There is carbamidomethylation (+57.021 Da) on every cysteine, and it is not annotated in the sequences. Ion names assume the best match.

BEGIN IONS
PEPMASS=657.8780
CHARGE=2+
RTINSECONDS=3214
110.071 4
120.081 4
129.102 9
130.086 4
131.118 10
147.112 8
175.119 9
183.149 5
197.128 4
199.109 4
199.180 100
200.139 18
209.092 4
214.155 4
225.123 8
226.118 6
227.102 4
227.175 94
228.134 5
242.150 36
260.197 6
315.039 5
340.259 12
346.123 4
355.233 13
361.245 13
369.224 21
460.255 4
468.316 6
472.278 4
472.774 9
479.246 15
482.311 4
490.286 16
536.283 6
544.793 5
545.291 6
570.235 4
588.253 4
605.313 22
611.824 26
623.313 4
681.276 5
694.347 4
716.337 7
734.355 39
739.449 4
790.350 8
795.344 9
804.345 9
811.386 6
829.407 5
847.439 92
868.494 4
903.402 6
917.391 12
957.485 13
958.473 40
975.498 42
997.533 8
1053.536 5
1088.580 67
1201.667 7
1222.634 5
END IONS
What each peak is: 147.112 is y(1) +K, 260.197 is y(2) +L, 361.245 is y(3) +T, 490.286 is y(4) +E, 605.313 is y(5) +D, 734.355 is y(6) +E, 847.439 is y(7) +L, 975.498 is y(8) +Q, 1088.580 is y(9) +L, 544.793 is y(9)++, 1201.667 is y(10) +L, 227.175 is b(2) +LL, 340.259 is b(3) +L, 468.316 is b(4) +Q, 129.102 is y(1)-H2O, 130.086 is y(1)-NH3, 472.278 is y(4)-H2O, 957.485 is y(8)-H2O, 958.473 is y(8)-NH3, 479.246 is y(8)-H2O++, 536.283 is y(9)-NH3++, 199.180 is a(2), 214.155 is internal LQ-CO, 242.150 is internal LQ, 346.123 is internal DET, 355.233 is internal LLQ, 545.291 is y(9)++ iso1
Best match: LLLQLEDETLK
Match confidence: firm
Modifications: none
Calculated monoisotopic mass: 1313.7442 Da
Precursor error: -2.1 ppm
Protein's organism: Homo sapiens
Residues the ladder does not order: none

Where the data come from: Biological source: Homo sapiens. The fragmentation method was HCD.